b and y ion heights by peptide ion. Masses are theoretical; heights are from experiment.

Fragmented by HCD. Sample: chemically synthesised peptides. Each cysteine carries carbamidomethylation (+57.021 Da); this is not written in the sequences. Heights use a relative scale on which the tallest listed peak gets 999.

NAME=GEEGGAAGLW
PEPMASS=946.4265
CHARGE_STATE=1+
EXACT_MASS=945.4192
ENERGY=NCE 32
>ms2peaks
187.07=689[b(2)] 205.10=999[y(1)] 316.11=579[b(3)] 318.18=509[y(2)] 373.14=320[b(4)]
375.20=70[y(3)] 430.16=180[b(5)] 446.24=170[y(4)] 501.19=450[b(6)] 517.28=70[y(5)]
572.23=380[b(7)] 629.25=589[b(8)] 742.34=460[b(9)]

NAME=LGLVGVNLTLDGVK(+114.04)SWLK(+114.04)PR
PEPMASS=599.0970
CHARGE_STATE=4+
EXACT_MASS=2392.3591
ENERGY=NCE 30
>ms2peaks
171.11=220[b(2)] 175.12=40[y(1)] 257.66=20[y(3)++] 272.17=999[y(2)] 284.20=460[b(3)]
314.20=60[y(4)++] 383.27=170[b(4)] 407.24=60[y(5)++] 440.29=140[b(5)] 450.76=30[y(6)++]
509.62=40[y(11)+++] 514.31=639[y(3)] 539.36=180[b(6)] 543.30=50[y(12)+++] 571.83=380[y(7)++]
619.01=30[y(14)+++] 621.36=100[y(8)++] 627.39=579[y(4)] 649.87=390[y(9)++] 653.40=380[b(7)]
704.06=60[y(17)+++] 707.38=779[y(10)++] 763.93=739[y(11)++] 766.48=160[b(8)] 813.47=270[y(5)]
814.45=839[y(12)++] 867.53=70[b(9)] 870.99=180[y(13)++] 900.51=679[y(6)] 928.01=230[y(14)++]
977.55=40[y(15)++] 1006.06=150[y(16)++] 1055.59=40[y(17)++] 1142.64=230[y(7)] 1298.73=50[y(9)]
1413.76=20[y(10)]

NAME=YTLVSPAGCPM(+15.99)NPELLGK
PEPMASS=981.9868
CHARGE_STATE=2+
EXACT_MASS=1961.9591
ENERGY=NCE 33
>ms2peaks
147.11=109[y(1)] 204.13=599[y(2)] 265.12=636[b(2)] 317.22=363[y(3)] 378.20=363[b(3)]
430.30=109[y(4)] 477.27=164[b(4)] 507.77=127[y(9)++] 564.30=200[b(5)] 656.40=654[y(6)]
700.34=745[y(13)++] 743.86=363[y(14)++] 770.44=145[y(7)] 917.48=54[y(8)] 949.44=127[b(9)]
1014.53=763[y(9)] 1174.56=182[y(10)] 1231.58=327[y(11)] 1302.62=145[y(12)] 1307.58=54[b(12)]
1399.67=999[y(13)] 1486.70=581[y(14)] 1585.77=109[y(15)]

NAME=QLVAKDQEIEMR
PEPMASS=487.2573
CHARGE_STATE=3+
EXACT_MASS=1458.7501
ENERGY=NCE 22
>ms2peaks
175.12=60[y(1)] 242.15=120[b(2)] 274.65=60[y(4)++] 306.16=200[y(2)] 341.22=10[b(3)]
435.20=390[y(3)] 456.74=40[b(8)++] 460.71=30[y(7)++] 524.76=280[y(8)++] 548.29=290[y(4)]
560.28=959[y(9)++] 609.81=999[y(10)++] 655.38=50[b(6)] 666.35=120[y(11)++] 677.33=110[y(5)]
805.39=40[y(6)] 920.41=40[y(7)]

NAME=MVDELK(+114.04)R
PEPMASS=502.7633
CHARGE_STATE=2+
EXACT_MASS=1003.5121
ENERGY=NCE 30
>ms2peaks
175.12=60[y(1)] 231.12=150[b(2)] 346.14=50[b(3)] 387.71=10[y(5)++] 417.26=70[y(2)]
437.24=30[y(6)++] 475.19=10[b(4)] 530.34=100[y(3)] 659.38=150[y(4)] 774.41=999[y(5)]
873.48=210[y(6)]

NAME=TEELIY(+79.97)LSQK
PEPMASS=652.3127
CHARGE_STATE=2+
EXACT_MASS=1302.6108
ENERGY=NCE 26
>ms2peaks
147.11=70[y(1)] 231.10=999[b(2)] 275.17=40[y(2)] 360.14=779[b(3)] 362.20=160[y(3)]
416.20=130[y(6)++] 472.75=60[y(7)++] 473.22=410[b(4)] 475.29=190[y(4)] 537.27=60[y(8)++]
586.31=80[b(5)] 601.79=20[y(9)++] 718.32=949[y(5)] 829.34=50[b(6)] 831.40=959[y(6)]
942.42=20[b(7)] 944.49=649[y(7)] 1073.53=639[y(8)]

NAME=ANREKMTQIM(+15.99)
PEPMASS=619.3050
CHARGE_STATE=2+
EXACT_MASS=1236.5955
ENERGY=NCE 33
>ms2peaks
166.05=999[y(1)] 186.09=50[b(2)] 279.14=719[y(2)] 300.17=20[b(5)++] 342.19=90[b(3)]
365.69=30[b(6)++] 407.20=90[y(3)] 416.21=90[b(7)++] 471.23=230[b(4)] 480.24=350[b(8)++]
508.24=70[y(4)] 526.77=20[y(8)++] 536.78=529[b(9)++] 583.79=20[y(9)++] 599.33=250[b(5)]
639.28=40[y(5)] 730.37=260[b(6)] 767.38=30[y(6)] 831.41=160[b(7)] 896.42=280[y(7)]
959.47=569[b(8)] 1072.56=170[b(9)]

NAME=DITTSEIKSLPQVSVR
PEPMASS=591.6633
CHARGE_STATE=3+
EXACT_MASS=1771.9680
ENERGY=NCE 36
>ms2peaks
175.12=90[y(1)] 229.12=230[b(2)] 274.19=10[y(2)] 330.17=90[b(3)] 343.20=160[y(6)++]
361.22=120[y(3)] 431.21=40[b(4)] 460.29=180[y(4)] 507.31=90[y(9)++] 563.85=20[y(10)++]
588.35=110[y(5)] 647.29=20[b(6)] 671.89=80[y(12)++] 685.40=999[y(6)] 722.41=50[y(13)++]
772.94=130[y(14)++] 798.48=150[y(7)] 885.52=679[y(8)] 975.50=60[b(9)] 1013.61=410[y(9)]
1126.69=100[y(10)]

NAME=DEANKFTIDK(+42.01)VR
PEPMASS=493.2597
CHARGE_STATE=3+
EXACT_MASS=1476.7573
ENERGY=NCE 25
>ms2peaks
175.12=30[y(1)] 245.08=320[b(2)] 274.19=50[y(2)] 280.16=50[y(4)++] 316.11=30[b(3)]
336.71=60[y(5)++] 387.23=10[y(6)++] 403.69=50[b(7)++] 444.29=130[y(3)] 524.81=90[y(8)++]
558.25=30[b(5)] 559.32=589[y(4)] 581.83=180[y(9)++] 617.35=999[y(10)++] 672.40=200[y(5)]
681.87=40[y(11)++] 705.32=70[b(6)] 773.45=140[y(6)] 806.37=200[b(7)] 920.52=130[y(7)]

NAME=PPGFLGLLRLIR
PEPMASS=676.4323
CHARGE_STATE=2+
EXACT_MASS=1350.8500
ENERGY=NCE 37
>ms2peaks
175.12=390[y(1)] 195.11=40[b(2)] 252.13=40[b(3)] 288.20=20[y(2)] 399.20=80[b(4)]
401.29=50[y(3)] 420.79=20[y(7)++] 477.33=20[y(8)++] 550.87=20[y(9)++] 579.38=50[y(10)++]
589.38=20[b(11)++] 627.91=999[y(11)++] 682.39=30[b(7)] 840.58=80[y(7)] 951.58=30[b(9)]
953.66=60[y(8)] 1064.66=20[b(10)] 1157.75=50[y(10)] 1177.75=60[b(11)] 1254.80=100[y(11)]

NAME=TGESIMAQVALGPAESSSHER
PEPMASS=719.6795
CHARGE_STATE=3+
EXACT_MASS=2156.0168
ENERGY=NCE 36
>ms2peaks
159.08=280[b(2)] 175.12=180[y(1)] 288.12=170[b(3)] 304.16=50[y(2)] 375.15=70[b(4)]
441.22=70[y(3)] 500.23=190[y(9)++] 528.25=60[y(4)] 528.74=130[y(10)++] 615.28=140[y(5)]
702.32=420[y(6)] 818.37=80[b(8)] 831.36=230[y(7)] 902.40=230[y(8)] 999.45=609[y(9)]
1056.47=999[y(10)] 1169.55=320[y(11)] 1240.59=380[y(12)] 1339.66=110[y(13)]

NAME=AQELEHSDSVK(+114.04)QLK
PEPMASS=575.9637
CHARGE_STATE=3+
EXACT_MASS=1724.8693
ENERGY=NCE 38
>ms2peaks
147.11=539[y(1)] 200.10=939[b(2)] 260.20=450[y(2)] 329.15=180[b(3)] 388.26=370[y(3)]
578.31=819[y(9)++] 630.39=819[y(4)] 642.83=120[y(10)++] 699.37=180[y(11)++] 729.46=150[y(5)]
763.89=240[y(12)++] 816.49=380[y(6)] 910.39=80[b(8)] 931.52=420[y(7)] 1018.55=999[y(8)]
1155.61=250[y(9)] 1284.65=80[y(10)]

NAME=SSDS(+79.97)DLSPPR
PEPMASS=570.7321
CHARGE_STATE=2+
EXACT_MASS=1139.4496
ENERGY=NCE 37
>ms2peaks
175.07=140[b(2)] 175.12=410[y(1)] 272.17=170[y(2)] 290.10=50[b(3)] 369.22=999[y(3)]
456.26=969[y(4)] 569.34=420[y(5)] 572.12=30[b(5)] 684.37=130[y(6)]

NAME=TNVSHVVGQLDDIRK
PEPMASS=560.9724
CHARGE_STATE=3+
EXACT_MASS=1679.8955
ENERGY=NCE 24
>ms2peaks
216.10=599[b(2)] 315.17=100[b(3)] 380.22=200[y(6)++] 416.30=200[y(3)] 472.76=100[y(8)++]
571.83=200[y(10)++] 638.33=100[b(6)] 640.36=300[y(11)++] 646.35=500[y(5)] 683.88=999[y(12)++]
733.41=899[y(13)++] 737.39=100[b(7)] 759.44=300[y(6)] 790.43=100[y(14)++] 922.47=200[b(9)]